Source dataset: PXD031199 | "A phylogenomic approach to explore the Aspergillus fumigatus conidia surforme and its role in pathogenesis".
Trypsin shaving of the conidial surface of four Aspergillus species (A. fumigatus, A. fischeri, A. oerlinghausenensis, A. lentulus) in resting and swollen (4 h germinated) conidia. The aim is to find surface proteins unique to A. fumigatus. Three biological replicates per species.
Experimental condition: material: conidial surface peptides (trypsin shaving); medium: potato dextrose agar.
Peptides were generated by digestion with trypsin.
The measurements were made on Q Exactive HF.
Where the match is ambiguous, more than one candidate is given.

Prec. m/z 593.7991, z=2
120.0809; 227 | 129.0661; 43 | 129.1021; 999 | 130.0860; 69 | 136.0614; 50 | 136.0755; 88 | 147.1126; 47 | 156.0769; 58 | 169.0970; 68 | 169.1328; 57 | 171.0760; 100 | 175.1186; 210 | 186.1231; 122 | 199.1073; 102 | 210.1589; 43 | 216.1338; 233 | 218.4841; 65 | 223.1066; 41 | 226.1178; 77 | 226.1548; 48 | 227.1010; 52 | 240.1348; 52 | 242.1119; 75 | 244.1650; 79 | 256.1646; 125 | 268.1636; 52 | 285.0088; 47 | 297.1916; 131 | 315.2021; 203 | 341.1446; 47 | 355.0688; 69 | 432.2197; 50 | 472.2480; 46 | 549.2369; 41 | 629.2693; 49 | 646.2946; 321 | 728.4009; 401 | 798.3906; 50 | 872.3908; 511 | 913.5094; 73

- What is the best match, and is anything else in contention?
  SKVPEPENMR
Probability correct: 99%

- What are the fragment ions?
  y(1) = 175.1186, b(2)-NH3 = 199.1073, b(2) = 216.1338, b(3)-H2O = 297.1916, b(3) = 315.2021, PEN internal = 341.1446, b(8)-H2O^2 = 432.2197, y(5)-NH3 = 629.2693, y(5) = 646.2946, y(7) = 872.3908

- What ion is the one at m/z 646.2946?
  Peak m/z 646.2946 -> y(5): the last 5 residues (PENMR), charge 1+.